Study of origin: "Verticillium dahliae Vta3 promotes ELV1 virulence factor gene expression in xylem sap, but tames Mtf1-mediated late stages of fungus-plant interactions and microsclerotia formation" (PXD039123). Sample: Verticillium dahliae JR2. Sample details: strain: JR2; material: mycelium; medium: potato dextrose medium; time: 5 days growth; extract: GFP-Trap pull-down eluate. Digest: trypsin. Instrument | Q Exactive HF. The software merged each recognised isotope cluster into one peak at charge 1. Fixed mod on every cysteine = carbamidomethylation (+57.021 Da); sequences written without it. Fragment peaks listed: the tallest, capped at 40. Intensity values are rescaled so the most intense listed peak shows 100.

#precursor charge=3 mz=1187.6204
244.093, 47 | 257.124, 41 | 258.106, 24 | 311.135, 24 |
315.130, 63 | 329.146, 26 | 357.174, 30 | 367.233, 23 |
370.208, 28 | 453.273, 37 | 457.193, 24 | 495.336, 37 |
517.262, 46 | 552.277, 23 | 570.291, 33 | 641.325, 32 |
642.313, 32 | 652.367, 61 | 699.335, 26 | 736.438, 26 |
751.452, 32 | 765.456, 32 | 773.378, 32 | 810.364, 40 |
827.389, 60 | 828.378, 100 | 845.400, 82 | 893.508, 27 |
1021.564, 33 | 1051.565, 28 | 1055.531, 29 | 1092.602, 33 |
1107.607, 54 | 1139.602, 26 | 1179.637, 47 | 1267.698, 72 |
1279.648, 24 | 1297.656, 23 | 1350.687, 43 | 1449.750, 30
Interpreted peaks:
517.262: y6
773.378: y8 +QQ
1139.602: y12
1267.698: y13 +K
845.400: b9
1055.531: b11 +PI
1297.656: b13 +LE
329.146: y4-H2O
570.291: b6-H2O
641.325: b7-H2O
642.313: b7-NH3
699.335: b8-NH3
827.389: b9-H2O
828.378: b9-NH3
1279.648: b13-H2O
1350.687: b14-H2O
1449.750: b28-H2O^2
244.093: internal GGE
257.124: internal QQ
258.106: internal AGE
315.130: internal GGEA
357.174: internal LGGE
367.233: internal PVAV
370.208: internal QIQ
453.273: internal EPIL
652.367: internal PILEAQ
Hits:
#1 TLASNTAGEPILEAQIQQAEEVKPVAVQQLGGEAA: 60%
Observed mass: 3559.839 Da